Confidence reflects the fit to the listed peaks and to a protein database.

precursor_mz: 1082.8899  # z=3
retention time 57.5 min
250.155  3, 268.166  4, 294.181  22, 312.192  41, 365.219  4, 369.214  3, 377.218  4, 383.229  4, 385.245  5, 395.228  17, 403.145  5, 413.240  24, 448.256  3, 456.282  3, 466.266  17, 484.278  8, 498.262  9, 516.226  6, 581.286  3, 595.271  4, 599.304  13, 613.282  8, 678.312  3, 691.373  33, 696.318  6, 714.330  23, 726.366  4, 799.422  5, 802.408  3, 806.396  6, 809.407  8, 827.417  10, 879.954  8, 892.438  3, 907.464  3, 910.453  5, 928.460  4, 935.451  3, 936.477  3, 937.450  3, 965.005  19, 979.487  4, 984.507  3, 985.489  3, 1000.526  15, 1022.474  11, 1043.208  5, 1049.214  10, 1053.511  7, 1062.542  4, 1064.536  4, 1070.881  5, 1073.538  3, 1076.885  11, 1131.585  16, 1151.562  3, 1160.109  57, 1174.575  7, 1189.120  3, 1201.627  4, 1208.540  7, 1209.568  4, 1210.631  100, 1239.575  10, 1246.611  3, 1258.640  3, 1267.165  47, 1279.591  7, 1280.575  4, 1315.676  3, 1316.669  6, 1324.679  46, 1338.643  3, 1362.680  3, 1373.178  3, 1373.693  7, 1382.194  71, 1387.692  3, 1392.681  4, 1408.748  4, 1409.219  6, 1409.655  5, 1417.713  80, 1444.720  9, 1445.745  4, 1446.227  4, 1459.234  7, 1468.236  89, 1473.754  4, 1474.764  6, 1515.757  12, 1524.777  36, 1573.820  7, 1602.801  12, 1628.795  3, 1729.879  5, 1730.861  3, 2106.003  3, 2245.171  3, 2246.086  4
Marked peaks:
m/z 691.373: y6
m/z 806.396: y7 +D
m/z 935.451: y8 +E
m/z 1022.474: y9 +S
m/z 1208.540: y11 +GE
m/z 1602.801: y15
m/z 879.954: y16(2+) +R
m/z 965.005: y18(2+) +GL
m/z 1000.526: y19(2+) +A
m/z 1131.585: y21(2+) +VY
m/z 1160.109: y22(2+) +G
m/z 1210.631: y23(2+) +T
m/z 1267.165: y24(2+) +I
m/z 1324.679: y25(2+) +D
m/z 1382.194: y26(2+) +D
m/z 1417.713: y27(2+) +A
m/z 1468.236: y28(2+) +T
m/z 1524.777: y29(2+) +L
m/z 312.192: b3 +TPL
m/z 413.240: b4 +T
m/z 484.278: b5 +A
m/z 599.304: b6 +D
m/z 714.330: b7 +D
m/z 827.417: b8 +I
m/z 928.460: b9 +T
m/z 985.489: b10 +G
m/z 1073.538: y20-NH3(2+)
m/z 1201.627: y23-H2O(2+)
m/z 1315.676: y25-H2O(2+)
m/z 1373.178: y26-H2O(2+)
m/z 1373.693: y26-NH3(2+)
m/z 1459.234: y28-H2O(2+)
m/z 294.181: b3-H2O
m/z 395.228: b4-H2O
m/z 466.266: b5-H2O
m/z 696.318: b7-H2O
m/z 809.407: b8-H2O
m/z 910.453: b9-H2O
m/z 385.245: a4
m/z 456.282: a5
m/z 799.422: a8
m/z 1076.885: p-H2O(3+)
m/z 383.229: internal-PLTA
m/z 403.145: internal-TADD
m/z 613.282: internal-PLTADD
Suggested sequence: TPLTADDITGVYAGLRPLLAGESEDTSQLSR
Assignment confidence: 98%
Elemental formula: C139H228N38O51
Matched intensity: 79%
Species: Frankia alni
Observed mass: 3245.648 Da
Order taken from the database: T1-P2, V11-Y12, G14-L15, P17-A20, G21-E22, T26-R31

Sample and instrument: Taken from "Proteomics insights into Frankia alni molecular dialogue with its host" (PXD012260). Sample organism: Frankia alni ACN14a. Sample details: strain: ACN14a. Proteins were proteolysed with trypsin. The peptides were measured on Q Exactive.